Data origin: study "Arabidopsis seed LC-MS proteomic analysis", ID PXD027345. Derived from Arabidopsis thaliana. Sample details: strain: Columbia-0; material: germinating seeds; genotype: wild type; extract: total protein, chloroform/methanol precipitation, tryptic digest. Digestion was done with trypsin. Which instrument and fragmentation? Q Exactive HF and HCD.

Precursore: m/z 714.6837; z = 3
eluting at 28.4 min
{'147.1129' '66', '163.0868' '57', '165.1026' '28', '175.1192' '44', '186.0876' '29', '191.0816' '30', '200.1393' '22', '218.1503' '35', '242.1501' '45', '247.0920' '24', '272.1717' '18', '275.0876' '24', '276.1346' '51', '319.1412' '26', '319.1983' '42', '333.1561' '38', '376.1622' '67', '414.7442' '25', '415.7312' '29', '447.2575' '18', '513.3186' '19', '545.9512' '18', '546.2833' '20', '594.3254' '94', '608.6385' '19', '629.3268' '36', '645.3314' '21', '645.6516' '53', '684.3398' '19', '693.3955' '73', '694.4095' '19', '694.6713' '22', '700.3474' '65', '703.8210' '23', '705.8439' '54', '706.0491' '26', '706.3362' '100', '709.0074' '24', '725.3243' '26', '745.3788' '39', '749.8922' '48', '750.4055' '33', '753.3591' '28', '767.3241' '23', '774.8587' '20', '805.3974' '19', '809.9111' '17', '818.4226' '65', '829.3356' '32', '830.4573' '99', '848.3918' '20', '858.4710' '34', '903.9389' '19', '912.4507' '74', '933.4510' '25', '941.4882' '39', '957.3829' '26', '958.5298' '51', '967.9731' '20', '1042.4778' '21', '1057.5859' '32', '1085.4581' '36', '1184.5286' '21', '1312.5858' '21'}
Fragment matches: 147.1129 is y1; 163.0868 is a1; 186.0876 is int. QG; 191.0816 is b1; 200.1393 is y2-H2O; 218.1503 is y2; 276.1346 is int. FQ; 319.1412 is b2; 319.1983 is y3; 376.1622 is b3; 415.7312 is y7²⁺; 447.2575 is y4; 594.3254 is y5; 608.6385 is y16³⁺; 693.3955 is y6; 709.0074 is p-NH3³⁺; 725.3243 is b12²⁺; 749.8922 is y13²⁺; 774.8587 is b13²⁺; 809.9111 is y14-NH3²⁺; 818.4226 is y14²⁺; 829.3356 is b7; 830.4573 is y7; 848.3918 is b14²⁺; 903.9389 is y16-NH3²⁺; 912.4507 is y16²⁺; 941.4882 is y8-NH3; 967.9731 is y17-NH3²⁺; 1057.5859 is y9; 1085.4581 is b9; 1184.5286 is b10; 1312.5858 is b11
Putative peptide: (carb)-FQGMHGQQQVQHVFQTAK - 85%
PTMs: carbamylation on the N-terminus; Chemical formula: C93H140N30O27S; Calculated monoisotopic mass: 2141.0225 Da; Matched intensity: 55%; Cleavages seen: 15 of 17; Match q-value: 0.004; From protein: 2S seed storage protein 5 (SESA5, Q9FH31); Protein positions: 127-144; Species: Arabidopsis thaliana; Residues the ladder does not order: G6-Q7